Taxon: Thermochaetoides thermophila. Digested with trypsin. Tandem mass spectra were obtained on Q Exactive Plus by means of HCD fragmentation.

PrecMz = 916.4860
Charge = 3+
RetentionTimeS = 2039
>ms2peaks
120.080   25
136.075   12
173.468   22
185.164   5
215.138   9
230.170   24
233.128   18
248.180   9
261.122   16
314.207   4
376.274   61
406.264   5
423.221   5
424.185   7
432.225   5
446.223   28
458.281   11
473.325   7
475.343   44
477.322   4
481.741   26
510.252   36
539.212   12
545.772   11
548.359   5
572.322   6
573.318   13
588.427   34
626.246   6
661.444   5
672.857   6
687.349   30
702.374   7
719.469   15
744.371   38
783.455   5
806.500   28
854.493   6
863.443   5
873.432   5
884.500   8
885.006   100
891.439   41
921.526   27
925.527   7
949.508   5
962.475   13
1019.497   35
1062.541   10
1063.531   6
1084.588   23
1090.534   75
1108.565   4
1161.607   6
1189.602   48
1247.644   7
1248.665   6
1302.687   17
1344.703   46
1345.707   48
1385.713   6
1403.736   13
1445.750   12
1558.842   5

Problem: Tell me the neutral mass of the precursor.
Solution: 2746.436 Da, the result of (m/z minus 1.00728) times 3.

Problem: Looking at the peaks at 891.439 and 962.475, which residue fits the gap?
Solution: Spacing 71.036 -> alanine (A), residue mass 71.037.

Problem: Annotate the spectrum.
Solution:
y1 +K[+229.1629] 376.274
y2 +V 475.343
y3 +L 588.427
y4 +M 719.469
y5 +S 806.500
y6 +D 921.526
y7 +Y 1084.588
y8 +Y 1247.644
y9 +P 1344.703
y9²⁺ 672.857
y10 +T 1445.750
y11 +I 1558.842
b2 +[+229.1629]-LD 458.281
b4 +GG 572.322
b5 +N[+0.9840] 687.349
b6 +G 744.371
b7 +F 891.439
b8 +A 962.475
b9 +G 1019.497
b10 +A 1090.534
b11 +V 1189.602
b12 +I 1302.687
b13 +T 1403.736
y19-NH3²⁺ 1108.565
b7-H2O 873.432
b13-H2O 1385.713
a7 863.443
a10 1062.541
a11 1161.607
IT internal 215.138
PY-CO internal 233.128
PY internal 261.122
VIT internal 314.207
PYY internal 424.185
PYYD internal 539.212
PYYDS internal 626.246
immonium F 120.080
immonium Y 136.075
cleaved tag 230.170
y9 isotope 1345.707

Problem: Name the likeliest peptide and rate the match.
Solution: [+229.1629]-LDGGN[+0.9840]GFAGAVITPYYDSMLVK[+229.1629], almost certain, 99%